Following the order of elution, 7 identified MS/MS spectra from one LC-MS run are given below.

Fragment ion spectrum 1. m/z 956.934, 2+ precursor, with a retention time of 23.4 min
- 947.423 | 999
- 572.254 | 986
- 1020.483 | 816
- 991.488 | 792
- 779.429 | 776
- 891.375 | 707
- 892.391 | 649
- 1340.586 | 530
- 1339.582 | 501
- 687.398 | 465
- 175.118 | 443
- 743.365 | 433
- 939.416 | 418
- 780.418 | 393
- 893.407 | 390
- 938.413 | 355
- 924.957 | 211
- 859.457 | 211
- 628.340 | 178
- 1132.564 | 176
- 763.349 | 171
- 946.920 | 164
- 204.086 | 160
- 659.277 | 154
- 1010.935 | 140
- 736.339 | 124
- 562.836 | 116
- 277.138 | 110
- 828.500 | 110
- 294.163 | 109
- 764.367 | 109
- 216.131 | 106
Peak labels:
y1 175.118
y7 763.349
y8 892.391
y9 1020.483
y12 1339.582
b2 294.163
b4 572.254
b7 891.375
b2-NH3 277.138
prec-H2O++ 946.920
prec-NH3++ 947.423
y12 iso1 1340.586
Top hit: HRYDGFDKEMNANASR at M+2 (good, 90%)
Molecular formula: C79H119N27O27S | Theoretical neutral mass: 1909.8489 Da | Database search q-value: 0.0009

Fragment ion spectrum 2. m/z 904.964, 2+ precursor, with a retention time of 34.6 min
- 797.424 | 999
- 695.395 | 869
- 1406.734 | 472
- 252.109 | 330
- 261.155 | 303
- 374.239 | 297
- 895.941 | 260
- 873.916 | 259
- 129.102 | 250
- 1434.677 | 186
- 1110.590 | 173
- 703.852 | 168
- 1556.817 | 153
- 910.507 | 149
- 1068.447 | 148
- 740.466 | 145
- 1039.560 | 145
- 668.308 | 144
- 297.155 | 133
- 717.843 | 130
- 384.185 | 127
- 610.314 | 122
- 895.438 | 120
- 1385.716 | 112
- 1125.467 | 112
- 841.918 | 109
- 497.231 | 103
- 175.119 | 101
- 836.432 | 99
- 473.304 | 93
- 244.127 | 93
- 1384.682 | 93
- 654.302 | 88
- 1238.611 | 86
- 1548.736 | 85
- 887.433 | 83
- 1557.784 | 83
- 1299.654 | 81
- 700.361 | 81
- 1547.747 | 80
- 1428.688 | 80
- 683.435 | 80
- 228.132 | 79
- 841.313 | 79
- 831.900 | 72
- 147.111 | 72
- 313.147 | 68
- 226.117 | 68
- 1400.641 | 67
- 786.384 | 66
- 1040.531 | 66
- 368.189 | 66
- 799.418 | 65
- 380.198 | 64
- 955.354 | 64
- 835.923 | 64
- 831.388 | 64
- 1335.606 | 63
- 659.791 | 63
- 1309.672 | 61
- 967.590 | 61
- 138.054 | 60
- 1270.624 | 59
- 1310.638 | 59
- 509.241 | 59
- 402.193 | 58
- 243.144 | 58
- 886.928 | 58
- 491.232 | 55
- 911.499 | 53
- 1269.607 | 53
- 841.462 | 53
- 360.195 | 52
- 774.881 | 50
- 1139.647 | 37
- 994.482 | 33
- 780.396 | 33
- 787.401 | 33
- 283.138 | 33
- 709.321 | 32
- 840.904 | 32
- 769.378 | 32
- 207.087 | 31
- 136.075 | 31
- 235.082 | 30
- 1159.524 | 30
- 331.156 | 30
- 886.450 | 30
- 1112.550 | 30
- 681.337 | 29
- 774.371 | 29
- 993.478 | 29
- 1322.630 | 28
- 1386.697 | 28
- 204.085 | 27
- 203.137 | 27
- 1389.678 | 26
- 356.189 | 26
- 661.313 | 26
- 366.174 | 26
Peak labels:
y1 147.111
y2 261.155
y3 374.239
y4 473.304
y6 683.435
y7 740.466
y9 967.590
y11 1139.647
y12 1299.654
y13 1428.688
y14 1556.817
y15++ 835.923
b2 252.109
b3 380.198
b4 509.241
b7 841.313
b8 955.354
b9 1068.447
b10 1125.467
b12 1335.606
b12++ 668.308
b13 1434.677
b13++ 717.843
b14 1547.747
b14++ 774.371
b15++ 831.388
y1-H2O 129.102
y2-H2O 243.144
y2-NH3 244.127
b2-NH3 235.082
b4-H2O 491.232
b12-NH3++ 659.791
b13-NH3++ 709.321
prec-H2O++ 895.438
prec-NH3++ 895.941
Top hit: HNKEC(cam)GDNLGPLVINK at M+1 (firm, 99%)
Molecular formula: C76H126N24O25S | Theoretical neutral mass: 1806.9047 Da | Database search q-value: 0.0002

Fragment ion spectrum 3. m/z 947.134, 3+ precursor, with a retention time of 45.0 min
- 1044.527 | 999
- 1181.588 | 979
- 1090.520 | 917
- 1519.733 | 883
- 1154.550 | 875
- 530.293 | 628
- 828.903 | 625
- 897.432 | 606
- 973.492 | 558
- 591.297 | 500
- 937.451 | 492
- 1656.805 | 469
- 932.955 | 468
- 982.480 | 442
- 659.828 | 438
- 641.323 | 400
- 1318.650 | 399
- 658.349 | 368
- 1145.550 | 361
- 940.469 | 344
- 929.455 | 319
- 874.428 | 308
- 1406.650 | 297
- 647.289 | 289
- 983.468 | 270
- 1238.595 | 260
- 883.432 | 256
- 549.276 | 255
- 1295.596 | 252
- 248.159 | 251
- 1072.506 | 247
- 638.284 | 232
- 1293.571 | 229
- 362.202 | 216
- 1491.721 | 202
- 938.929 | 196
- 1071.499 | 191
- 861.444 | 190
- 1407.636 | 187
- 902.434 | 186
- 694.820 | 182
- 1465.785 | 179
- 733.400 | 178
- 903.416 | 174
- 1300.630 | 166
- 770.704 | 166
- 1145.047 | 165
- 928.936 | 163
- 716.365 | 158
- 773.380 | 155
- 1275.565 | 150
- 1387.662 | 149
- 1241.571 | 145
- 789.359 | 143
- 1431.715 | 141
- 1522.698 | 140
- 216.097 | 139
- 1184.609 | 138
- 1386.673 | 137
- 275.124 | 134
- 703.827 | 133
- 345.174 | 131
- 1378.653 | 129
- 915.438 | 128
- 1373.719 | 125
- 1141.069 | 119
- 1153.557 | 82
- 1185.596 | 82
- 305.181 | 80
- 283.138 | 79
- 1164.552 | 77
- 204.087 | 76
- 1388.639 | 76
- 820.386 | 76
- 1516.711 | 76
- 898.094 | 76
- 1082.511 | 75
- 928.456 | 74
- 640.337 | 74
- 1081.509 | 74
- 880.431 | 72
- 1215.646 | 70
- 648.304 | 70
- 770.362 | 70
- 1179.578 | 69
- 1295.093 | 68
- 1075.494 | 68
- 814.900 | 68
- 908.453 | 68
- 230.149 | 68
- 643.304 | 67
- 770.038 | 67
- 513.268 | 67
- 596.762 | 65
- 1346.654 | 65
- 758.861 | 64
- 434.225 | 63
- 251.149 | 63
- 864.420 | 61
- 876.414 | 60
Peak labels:
y2 248.159
y3 362.202
y5 530.293
y6 658.349
y7 773.380
y8 874.428
y9 973.492
y10 1044.527
y11 1181.588
y11++ 591.297
y12 1318.650
y12++ 659.828
y13 1431.715
y13++ 716.365
y21++ 1145.047
b5 549.276
b8 903.416
b11++ 596.762
b12 1293.571
b12++ 647.289
b13 1406.650
b13++ 703.827
b14 1519.733
b15 1656.805
b15++ 828.903
b16++ 897.432
b17++ 932.955
b18++ 982.480
b20++ 1090.520
b21++ 1154.550
b23++ 1238.595
b24++ 1295.596
y2-H2O 230.149
y3-NH3 345.174
y5-NH3 513.268
y6-H2O 640.337
y6-NH3 641.323
y11-NH3 1164.552
y12-H2O 1300.630
b12-H2O 1275.565
b12-H2O++ 638.284
b13-H2O 1388.639
b13-H2O++ 694.820
b15-NH3++ 820.386
b20-H2O++ 1081.509
b21-H2O++ 1145.550
a13 1378.653
prec-H2O+++ 940.469
internal NT 216.097
internal IH 251.149
internal HH 275.124
internal PAN 283.138
Top hit: YAASRPPC(cam)SMATIIHHAVTDQPANTK at M+2 (firm, 99%)
Molecular formula: C121H193N37O38S2 | Theoretical neutral mass: 2836.3749 Da | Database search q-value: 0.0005

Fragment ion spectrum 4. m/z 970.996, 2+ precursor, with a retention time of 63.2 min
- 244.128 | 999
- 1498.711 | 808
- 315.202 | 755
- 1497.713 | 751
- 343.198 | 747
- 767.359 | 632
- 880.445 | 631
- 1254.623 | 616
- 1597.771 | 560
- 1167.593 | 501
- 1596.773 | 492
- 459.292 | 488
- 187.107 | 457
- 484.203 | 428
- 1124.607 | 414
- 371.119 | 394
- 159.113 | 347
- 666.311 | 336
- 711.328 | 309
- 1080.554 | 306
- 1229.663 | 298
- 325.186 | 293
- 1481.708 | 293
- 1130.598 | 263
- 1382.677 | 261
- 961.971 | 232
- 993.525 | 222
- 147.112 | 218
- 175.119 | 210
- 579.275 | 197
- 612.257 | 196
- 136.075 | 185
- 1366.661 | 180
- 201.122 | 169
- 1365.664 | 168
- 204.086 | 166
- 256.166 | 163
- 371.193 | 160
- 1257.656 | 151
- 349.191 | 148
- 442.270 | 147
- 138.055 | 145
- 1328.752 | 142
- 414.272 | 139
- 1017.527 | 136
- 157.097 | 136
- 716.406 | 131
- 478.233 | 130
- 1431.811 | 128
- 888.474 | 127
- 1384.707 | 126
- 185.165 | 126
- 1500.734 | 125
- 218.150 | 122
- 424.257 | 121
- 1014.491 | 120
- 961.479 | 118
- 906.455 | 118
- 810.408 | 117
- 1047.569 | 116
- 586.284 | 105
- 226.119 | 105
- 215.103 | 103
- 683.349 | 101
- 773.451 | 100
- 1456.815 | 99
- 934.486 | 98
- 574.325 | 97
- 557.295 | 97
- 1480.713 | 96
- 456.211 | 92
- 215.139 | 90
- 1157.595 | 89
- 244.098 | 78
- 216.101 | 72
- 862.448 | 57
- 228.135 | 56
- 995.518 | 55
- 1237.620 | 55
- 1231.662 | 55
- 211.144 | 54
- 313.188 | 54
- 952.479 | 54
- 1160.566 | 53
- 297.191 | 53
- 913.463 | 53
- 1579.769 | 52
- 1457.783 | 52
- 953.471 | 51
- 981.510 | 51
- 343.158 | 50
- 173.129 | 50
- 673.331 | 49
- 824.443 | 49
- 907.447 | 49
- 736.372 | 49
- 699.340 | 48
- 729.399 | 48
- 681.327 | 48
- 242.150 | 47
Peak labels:
y1 147.112
y2 218.150
y3 349.191
y4 478.233
y5 579.275
y6 666.311
y7 767.359
y8 880.445
y9 993.525
y10 1080.554
y11 1167.593
y12 1254.623
y13 1382.677
y14 1497.713
y15 1596.773
b2 187.107
b3 244.128
b4 343.198
b5 442.270
b6 557.295
y2-NH3 201.122
y13-NH3 1365.664
y15-NH3 1579.769
b3-H2O 226.119
b4-H2O 325.186
b5-H2O 424.257
a2 159.113
a4 315.202
a5 414.272
prec-NH3++ 961.479
internal VG 157.097
internal VD 215.103
internal IT 215.139
internal VGV 256.166
internal VDQ 343.158
internal GVVD 371.193
y13-NH3 iso1 1366.661
y14 iso1 1498.711
y15 iso1 1597.771
Top hit: SVGVVDQSSSIITSTEMAK at M+2 (firm, 99%)
Molecular formula: C80H139N21O32S | Theoretical neutral mass: 1937.9616 Da | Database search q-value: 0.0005

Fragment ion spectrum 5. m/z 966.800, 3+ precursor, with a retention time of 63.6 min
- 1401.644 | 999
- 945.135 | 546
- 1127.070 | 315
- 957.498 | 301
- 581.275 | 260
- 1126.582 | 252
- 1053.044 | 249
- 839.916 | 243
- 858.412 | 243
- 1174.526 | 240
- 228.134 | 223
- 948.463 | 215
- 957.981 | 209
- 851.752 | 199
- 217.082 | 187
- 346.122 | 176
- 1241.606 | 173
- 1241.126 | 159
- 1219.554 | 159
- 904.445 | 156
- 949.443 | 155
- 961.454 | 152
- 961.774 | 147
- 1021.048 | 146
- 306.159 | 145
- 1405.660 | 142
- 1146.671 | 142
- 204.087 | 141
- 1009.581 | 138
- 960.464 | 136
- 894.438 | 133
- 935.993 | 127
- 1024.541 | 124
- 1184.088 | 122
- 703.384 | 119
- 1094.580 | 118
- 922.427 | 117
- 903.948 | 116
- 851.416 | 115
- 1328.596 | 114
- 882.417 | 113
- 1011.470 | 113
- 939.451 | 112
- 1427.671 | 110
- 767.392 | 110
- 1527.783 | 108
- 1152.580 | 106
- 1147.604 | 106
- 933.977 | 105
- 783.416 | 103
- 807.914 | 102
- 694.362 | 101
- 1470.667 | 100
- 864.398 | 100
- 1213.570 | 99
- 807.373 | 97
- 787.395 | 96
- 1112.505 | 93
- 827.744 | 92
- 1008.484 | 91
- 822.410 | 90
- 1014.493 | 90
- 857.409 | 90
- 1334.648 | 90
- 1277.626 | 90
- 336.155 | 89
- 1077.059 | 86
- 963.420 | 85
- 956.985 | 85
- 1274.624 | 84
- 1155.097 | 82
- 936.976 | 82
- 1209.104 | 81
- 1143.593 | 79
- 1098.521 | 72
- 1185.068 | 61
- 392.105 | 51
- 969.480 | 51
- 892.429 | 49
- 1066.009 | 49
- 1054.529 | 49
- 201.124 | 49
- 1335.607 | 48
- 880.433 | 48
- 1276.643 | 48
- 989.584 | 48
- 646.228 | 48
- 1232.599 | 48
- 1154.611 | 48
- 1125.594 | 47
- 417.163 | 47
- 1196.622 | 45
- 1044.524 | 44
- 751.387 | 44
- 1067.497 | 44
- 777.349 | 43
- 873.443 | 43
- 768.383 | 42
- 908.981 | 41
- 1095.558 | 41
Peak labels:
y6 767.392
y7 882.417
y14++ 839.916
y15++ 903.948
y17++ 1024.541
y18++ 1053.044
y19++ 1126.582
y20++ 1184.088
y21++ 1241.126
y22++ 1276.643
y23+++ 894.438
y24++ 1405.660
b2 217.082
b3 346.122
b4 417.163
b6 646.228
b9 963.420
b11 1219.554
b18++ 1008.484
b19++ 1066.009
y7-H2O 864.398
y14-CH4SO++ 807.914
y18-CH4SO++ 1021.048
y18-NH3++ 1044.524
y19-CH4SO++ 1094.580
y21-NH3++ 1232.599
prec-CH4SO+++ 945.135
prec-H2O+++ 960.464
y15++ iso1 904.445
Top hit: SEEANDFGIKQPIISRDDDM(ox)FGLQR at M+1 (firm, 99%)
Molecular formula: C123H193N35O44S | Theoretical neutral mass: 2896.3661 Da | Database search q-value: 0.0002

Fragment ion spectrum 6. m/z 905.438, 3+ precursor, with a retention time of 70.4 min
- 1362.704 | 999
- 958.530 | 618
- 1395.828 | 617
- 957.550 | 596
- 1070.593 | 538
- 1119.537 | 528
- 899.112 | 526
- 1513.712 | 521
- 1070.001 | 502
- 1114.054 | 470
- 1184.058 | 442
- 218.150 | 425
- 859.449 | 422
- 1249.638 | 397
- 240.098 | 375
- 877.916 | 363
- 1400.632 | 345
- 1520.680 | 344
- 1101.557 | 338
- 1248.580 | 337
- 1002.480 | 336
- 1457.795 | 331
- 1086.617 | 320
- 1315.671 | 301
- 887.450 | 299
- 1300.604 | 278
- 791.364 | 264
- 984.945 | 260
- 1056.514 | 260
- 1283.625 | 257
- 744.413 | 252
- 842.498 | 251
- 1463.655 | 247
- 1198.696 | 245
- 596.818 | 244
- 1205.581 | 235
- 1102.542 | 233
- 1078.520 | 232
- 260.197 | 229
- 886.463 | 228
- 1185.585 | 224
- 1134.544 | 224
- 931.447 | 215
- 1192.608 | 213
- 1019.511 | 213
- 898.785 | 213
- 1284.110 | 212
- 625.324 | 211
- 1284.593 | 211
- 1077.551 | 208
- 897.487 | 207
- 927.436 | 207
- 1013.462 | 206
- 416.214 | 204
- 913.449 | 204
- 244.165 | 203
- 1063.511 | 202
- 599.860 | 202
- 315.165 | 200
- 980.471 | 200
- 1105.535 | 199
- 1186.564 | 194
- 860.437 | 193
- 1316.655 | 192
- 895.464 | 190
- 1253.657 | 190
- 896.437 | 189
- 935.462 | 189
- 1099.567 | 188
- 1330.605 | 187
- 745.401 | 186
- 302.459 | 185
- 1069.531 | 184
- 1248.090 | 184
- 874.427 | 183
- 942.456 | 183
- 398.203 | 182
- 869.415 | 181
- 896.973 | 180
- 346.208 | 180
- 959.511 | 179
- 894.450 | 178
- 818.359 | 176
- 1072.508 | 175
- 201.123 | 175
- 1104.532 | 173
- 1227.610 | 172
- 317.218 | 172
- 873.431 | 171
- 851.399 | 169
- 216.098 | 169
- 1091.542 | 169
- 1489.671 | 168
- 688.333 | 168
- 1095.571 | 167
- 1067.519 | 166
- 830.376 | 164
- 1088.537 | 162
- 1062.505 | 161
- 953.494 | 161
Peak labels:
y2 218.150
y3 346.208
y7 744.413
y8 859.449
y9 958.530
y10 1095.571
y11++ 596.818
y12 1249.638
y12++ 625.324
y19++ 1077.551
b7 830.376
b9 1072.508
b10 1186.564
b11 1300.604
b12 1463.655
b13 1520.680
b15++ 877.916
b16++ 927.436
b17++ 984.945
b18++ 1013.462
b19++ 1070.001
b20++ 1119.537
b21++ 1184.058
b22++ 1248.090
b23++ 1283.625
y2-NH3 201.123
prec-H2O+++ 898.785
prec-NH3+++ 899.112
Top hit: GMQELRDELNNYGPHVDGLVEQAK at M+2 (firm, 99%)
Molecular formula: C115H182N34O40S | Theoretical neutral mass: 2711.2973 Da | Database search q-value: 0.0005

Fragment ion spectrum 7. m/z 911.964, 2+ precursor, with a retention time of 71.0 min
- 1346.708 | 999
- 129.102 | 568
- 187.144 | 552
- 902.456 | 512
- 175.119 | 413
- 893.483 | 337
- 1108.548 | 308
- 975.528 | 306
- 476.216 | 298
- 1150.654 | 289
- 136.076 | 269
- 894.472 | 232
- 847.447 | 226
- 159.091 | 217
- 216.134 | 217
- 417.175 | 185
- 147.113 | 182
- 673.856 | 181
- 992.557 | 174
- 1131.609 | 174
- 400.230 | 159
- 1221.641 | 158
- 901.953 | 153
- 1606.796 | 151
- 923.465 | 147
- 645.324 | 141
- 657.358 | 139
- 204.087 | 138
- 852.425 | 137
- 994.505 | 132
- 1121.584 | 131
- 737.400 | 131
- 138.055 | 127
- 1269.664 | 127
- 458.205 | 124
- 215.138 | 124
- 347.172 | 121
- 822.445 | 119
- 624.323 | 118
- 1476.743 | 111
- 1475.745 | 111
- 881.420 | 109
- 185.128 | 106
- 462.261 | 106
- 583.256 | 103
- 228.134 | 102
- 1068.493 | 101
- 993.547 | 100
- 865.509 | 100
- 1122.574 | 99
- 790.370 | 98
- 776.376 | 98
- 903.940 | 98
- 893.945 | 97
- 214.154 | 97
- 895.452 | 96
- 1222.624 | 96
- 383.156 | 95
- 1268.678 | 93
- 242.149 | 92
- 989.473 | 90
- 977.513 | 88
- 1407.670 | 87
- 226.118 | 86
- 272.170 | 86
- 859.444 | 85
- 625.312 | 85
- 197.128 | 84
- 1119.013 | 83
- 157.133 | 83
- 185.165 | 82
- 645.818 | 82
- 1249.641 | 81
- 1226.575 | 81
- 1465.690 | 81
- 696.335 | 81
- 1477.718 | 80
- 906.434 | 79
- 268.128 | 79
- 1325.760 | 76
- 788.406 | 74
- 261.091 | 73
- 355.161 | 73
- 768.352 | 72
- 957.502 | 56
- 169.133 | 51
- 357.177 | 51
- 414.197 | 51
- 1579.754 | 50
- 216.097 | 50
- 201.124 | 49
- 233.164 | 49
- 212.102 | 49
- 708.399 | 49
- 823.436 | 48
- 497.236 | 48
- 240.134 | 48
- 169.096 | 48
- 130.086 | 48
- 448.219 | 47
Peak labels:
y1 175.119
y4 462.261
y6 708.399
y7 822.445
y8 893.483
y9 992.557
y10 1121.584
y11 1249.641
y12 1346.708
y12++ 673.856
y13 1475.745
y14 1606.796
b2 216.134
b3 347.172
b4 476.216
y9-NH3 975.528
y15-NH3++ 859.444
b4-H2O 458.205
a4 448.219
prec-H2O++ 902.456
internal EPQ 355.161
internal QEV 357.177
internal EVAN 414.197
y13 iso1 1476.743
Top hit: SKMEPQEVANFVSSLR at M+1 (firm, 99%)
Molecular formula: C78H128N22O26S | Theoretical neutral mass: 1820.9091 Da | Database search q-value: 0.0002

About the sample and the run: The specimen is from Nasonia vitripennis. Protease used: trypsin. Run on Q Exactive HF.